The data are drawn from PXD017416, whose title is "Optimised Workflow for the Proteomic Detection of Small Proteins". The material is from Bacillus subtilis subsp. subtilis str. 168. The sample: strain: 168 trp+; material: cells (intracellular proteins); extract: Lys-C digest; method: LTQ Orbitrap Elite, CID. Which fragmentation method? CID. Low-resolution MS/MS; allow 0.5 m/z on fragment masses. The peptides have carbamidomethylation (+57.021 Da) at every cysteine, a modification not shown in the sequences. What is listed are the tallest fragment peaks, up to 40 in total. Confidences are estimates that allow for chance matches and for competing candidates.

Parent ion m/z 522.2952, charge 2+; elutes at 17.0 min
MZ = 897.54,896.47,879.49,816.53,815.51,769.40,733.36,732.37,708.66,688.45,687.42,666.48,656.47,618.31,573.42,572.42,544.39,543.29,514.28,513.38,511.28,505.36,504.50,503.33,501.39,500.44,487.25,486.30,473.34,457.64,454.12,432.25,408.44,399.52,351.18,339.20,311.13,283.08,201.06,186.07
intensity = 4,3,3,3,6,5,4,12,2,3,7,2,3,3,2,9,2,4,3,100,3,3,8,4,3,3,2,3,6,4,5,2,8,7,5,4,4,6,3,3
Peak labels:
- 186.07: y2-H2O
- 201.06: a2
- 339.20: b3-H2O
- 408.44: y7++
- 454.12: b4-H2O
- 473.34: y4
- 513.38: parent-H2O++
- 543.29: a5
- 572.42: y5
- 573.42: y5 iso1
- 687.42: y6
- 688.45: y6 iso1
- 815.51: y7
- 816.53: y7 iso1
- 879.49: b8-H2O
- 896.47: y8-H2O
Peptide call: EVQDVRIGK (near certain, 99%)
Molecular formula: C44H78N14O15 | Error: -1.2 ppm | Bonds covered: 4 of 8 | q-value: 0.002 | Neutral mass: 1042.576 Da | Stretches of unproven order: E1-V2, R6-K9